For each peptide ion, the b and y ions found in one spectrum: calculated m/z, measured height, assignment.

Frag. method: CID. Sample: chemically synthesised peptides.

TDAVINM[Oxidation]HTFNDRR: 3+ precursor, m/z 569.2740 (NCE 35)
166.114	2	y2^2
175.119	2	y1
217.082	13	b2
288.119	16	b3
331.220	3	y2
354.183	2	y5^2
387.187	10	b4
404.707	3	y6^2
446.247	10	y3
449.708	1	b8^2
473.236	7	y7^2
500.271	3	b5
546.754	9	y8^2
560.290	66	y4
603.775	30	y9^2
614.314	2	b6
660.317	100	y10^2
688.301	1	b12^2
707.358	2	y5
709.852	41	y11^2
745.370	87	y12^2
761.350	2	b7
766.352	5	b13^2
802.884	12	y13^2
808.406	2	y6

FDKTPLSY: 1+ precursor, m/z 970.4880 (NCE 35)
382.197	1	y3
391.198	23	b3
479.250	100	y4
492.245	87	b4
580.298	39	y5
589.298	2	b5
702.382	33	b6
708.393	31	y6
789.414	74	b7
823.420	3	y7

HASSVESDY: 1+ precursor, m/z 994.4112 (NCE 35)
296.135	3	b3
297.108	1	y2
383.167	5	b4
384.140	1	y3
482.236	16	b5
513.183	5	y4
611.278	35	b6
612.251	4	y5
698.310	22	b7
699.283	6	y6
786.315	16	y7
813.337	100	b8
857.352	5	y8

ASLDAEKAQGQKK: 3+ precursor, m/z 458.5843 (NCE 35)
147.113	1	y1
159.076	7	b2
330.195	1	y6^2
387.187	4	b4
394.243	9	y7^2
494.283	27	y9^2
551.796	81	y10^2
587.267	2	b6
588.346	2	y5
608.338	100	y11^2
614.320	3	b12^2
651.854	46	y12^2
659.383	2	y6

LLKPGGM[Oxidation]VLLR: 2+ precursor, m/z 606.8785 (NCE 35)
227.175	2	b2
355.270	3	b3
429.747	4	y8^2
493.794	40	y9^2
550.336	2	y10^2
761.434	2	y7
858.487	100	y8
986.582	3	y9

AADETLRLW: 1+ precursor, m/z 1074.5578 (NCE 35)
488.199	3	b5
587.366	3	y4
601.283	3	b6
688.414	41	y5
757.384	38	b7
817.457	100	y6
870.468	34	b8
932.484	9	y7

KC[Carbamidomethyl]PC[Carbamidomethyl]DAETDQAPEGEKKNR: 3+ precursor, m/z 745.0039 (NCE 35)
289.133	4	b2
366.212	2	y6^2
417.257	2	y3
430.733	2	y7^2
479.259	14	y8^2
514.778	3	y9^2
539.202	2	b9^2
545.352	5	y4
546.216	2	b4
578.807	7	y10^2
603.232	2	b10^2
638.750	3	b11^2
661.243	4	b5
674.394	1	y5
686.844	3	y12^2
687.277	6	b12^2
731.416	4	y6
732.280	2	b6
786.884	12	y14^2
844.830	4	b15^2
860.458	1	y7
861.323	2	b7
924.413	4	y16^2
957.511	23	y8
972.925	100	b17^2
1028.548	4	y9
1029.946	3	b18^2
1052.955	25	y18^2
1077.398	6	b9
1156.607	3	y10
1276.493	6	b11

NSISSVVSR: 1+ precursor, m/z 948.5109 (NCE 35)
315.166	25	b3
361.219	42	y3
402.198	13	b4
460.288	76	y4
489.230	27	b5
547.320	73	y5
588.299	44	b6
634.352	95	y6
687.367	40	b7
747.436	100	y7
774.399	45	b8
834.468	65	y8

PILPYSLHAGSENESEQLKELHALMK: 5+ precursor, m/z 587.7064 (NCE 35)
211.144	45	b2
300.170	9	y5^2
324.228	32	b3
356.712	45	y6^2
391.237	5	y3
421.281	9	b4
461.263	23	b8^2
462.274	23	y4
476.262	41	y12^3
485.281	9	y8^2
496.782	23	b9^2
519.276	9	y13^3
525.293	9	b10^2
541.823	18	y9^2
557.291	18	y14^3
568.809	50	b11^2
599.333	14	y5
605.852	9	y10^2
629.316	14	y16^3
633.330	32	b12^2
648.323	9	y17^3
670.374	32	y11^2
671.376	23	b6
690.351	23	b13^2
698.688	36	b19^3
712.417	14	y6
713.890	91	y12^2
717.688	18	y19^3
741.702	68	b20^3
754.873	41	b14^2
778.411	36	y13^2
779.397	27	b21^3
784.460	32	b7
825.083	5	b22^3
835.433	18	y14^2
838.748	64	y22^3
841.460	14	y7
871.099	100	y23^3
899.954	9	y15^2
943.470	9	y16^2
971.981	14	y17^2
983.481	5	b18^2
1007.499	14	y18^2

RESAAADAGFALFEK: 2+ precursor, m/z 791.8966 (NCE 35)
276.155	7	y2
286.151	2	b2
373.183	2	b3
386.683	3	b8^2
406.221	2	y7^2
415.194	4	b9^2
423.224	24	y3
441.740	3	y8^2
444.220	4	b4
488.728	17	b10^2
499.253	1	y9^2
515.257	11	b5
524.246	17	b11^2
536.308	18	y4
570.290	2	y11^2
580.788	5	b12^2
586.294	8	b6
607.345	14	y5
649.325	2	y13^2
654.323	3	b13^2
701.321	100	b7
713.846	3	y14^2
718.844	5	b14^2
754.413	6	y6
772.358	13	b8
811.435	10	y7
829.380	23	b9
882.472	72	y8
976.448	24	b10
997.499	6	y9
1047.485	54	b11
1068.536	5	y10
1139.573	3	y11
1160.569	66	b12
1210.610	3	y12
1297.642	3	y13
1307.638	36	b13
1426.685	6	y14
1436.680	32	b14

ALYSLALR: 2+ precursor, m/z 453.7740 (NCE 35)
175.119	4	y1
185.128	26	b2
288.203	10	y2
348.192	12	b3
359.240	30	y3
361.713	26	y6^2
418.255	2	y7^2
435.224	9	b4
472.324	13	y4
548.308	12	b5
559.356	33	y5
619.345	7	b6
722.420	100	y6
732.429	4	b7

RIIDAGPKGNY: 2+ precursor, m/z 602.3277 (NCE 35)
270.192	2	b2
296.124	1	y2
318.161	1	y6^2
353.146	1	y3
362.211	2	b7^2
383.277	11	b3
411.193	2	y8^2
426.259	7	b8^2
454.769	14	b9^2
481.241	8	y4
498.303	100	b4
511.791	29	b10^2
569.341	20	b5
578.293	9	y5
626.362	54	b6
635.315	7	y6
706.352	51	y7
723.415	5	b7
821.379	5	y8
851.510	23	b8
908.531	4	b9
934.463	1	y9
1047.547	2	y10

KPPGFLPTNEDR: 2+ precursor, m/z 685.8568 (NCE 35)
226.155	2	b2
290.146	3	y2
573.283	7	y10^2
621.809	100	y11^2
640.382	4	b6
731.332	9	y6
844.416	3	y7
991.484	1	y8
1048.506	5	y9
1081.568	4	b10
1145.559	22	y10
1196.595	4	b11
1242.611	2	y11

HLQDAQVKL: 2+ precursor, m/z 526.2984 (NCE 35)
251.150	26	b2
260.197	19	y2
283.140	2	b5^2
347.169	2	b6^2
359.265	7	y3
379.209	4	b3
396.704	2	b7^2
457.769	3	y8^2
460.751	20	b8^2
487.324	4	y4
494.236	29	b4
558.361	23	y5
565.273	7	b5
673.388	8	y6
693.331	36	b6
792.400	100	b7
801.446	44	y7
914.531	13	y8
920.495	5	b8